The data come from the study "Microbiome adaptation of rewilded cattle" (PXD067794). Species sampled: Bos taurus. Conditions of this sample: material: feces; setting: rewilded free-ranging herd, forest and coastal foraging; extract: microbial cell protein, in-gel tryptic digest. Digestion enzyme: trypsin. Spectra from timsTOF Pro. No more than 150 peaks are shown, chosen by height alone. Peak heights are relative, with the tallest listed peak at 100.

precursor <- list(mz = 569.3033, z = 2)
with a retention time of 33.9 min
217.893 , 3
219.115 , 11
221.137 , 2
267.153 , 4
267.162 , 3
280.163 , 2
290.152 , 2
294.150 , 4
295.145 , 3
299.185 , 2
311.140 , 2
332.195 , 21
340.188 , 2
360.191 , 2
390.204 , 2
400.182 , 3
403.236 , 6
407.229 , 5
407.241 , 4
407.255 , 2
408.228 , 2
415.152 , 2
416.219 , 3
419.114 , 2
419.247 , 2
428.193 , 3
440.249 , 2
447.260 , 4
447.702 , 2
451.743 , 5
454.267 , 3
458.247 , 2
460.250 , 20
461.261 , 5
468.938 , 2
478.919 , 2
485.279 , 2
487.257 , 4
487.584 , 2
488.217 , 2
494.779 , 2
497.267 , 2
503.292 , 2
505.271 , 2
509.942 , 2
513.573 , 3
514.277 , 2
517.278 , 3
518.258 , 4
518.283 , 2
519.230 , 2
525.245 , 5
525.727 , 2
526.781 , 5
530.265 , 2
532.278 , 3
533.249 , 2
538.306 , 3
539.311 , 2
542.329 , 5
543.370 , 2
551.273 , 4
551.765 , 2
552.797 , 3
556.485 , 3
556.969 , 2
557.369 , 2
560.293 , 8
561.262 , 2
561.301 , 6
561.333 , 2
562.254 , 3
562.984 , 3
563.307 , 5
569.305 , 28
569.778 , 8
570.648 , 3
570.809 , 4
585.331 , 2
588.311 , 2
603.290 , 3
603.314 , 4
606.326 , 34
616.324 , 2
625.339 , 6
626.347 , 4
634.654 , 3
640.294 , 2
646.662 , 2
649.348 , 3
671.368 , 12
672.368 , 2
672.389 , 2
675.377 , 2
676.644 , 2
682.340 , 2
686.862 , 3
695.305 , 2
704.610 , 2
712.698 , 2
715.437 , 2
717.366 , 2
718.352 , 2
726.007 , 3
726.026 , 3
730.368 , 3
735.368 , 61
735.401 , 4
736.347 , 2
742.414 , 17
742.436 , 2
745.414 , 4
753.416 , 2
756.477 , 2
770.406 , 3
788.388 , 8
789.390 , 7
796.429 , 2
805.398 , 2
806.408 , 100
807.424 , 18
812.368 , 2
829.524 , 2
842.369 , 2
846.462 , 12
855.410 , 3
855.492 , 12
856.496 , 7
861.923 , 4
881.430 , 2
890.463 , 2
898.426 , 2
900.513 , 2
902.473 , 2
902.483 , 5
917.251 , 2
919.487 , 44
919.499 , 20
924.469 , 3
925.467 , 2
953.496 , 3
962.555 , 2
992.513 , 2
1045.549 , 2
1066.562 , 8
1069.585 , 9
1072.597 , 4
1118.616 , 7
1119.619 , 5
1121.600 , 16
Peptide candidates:
- AFLAEAQIM(ox)K, near certain
Monoisotopic mass: 1136.5900 Da
Cleavages seen: 8 of 9
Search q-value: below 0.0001
Protein match: Tyrosine-protein kinase (FGR, A5PKG9)
Organism: Bos taurus
Residues whose order the peaks leave open: M9-K10
What each peak is:
219.12,b_2
294.15,y_2
332.20,b_3
390.20,y_3-NH3
400.18,internal AEAQ
403.24,b_4
407.23,y_3
451.74,y_8-NH3(2+)
460.25,y_8(2+)
517.28,y_4-H2O
518.26,y_4-NH3
518.28,y_4-H2O+i
532.28,b_5
542.33,y_5-CH4SO
560.29,precursor-H2O(2+)
569.31,precursor(2+)
603.31,b_6
606.33,y_5
671.37,y_6-CH4SO
672.37,y_6-CH4SO+i
717.37,y_6-H2O
718.35,y_6-NH3
735.37,y_6
742.41,y_7-CH4SO
788.39,y_7-H2O
789.39,y_7-H2O+i
806.41,y_7
855.49,y_8-CH4SO
856.50,y_8-CH4SO+i
902.47,y_8-NH3
919.49,y_8
1066.56,y_9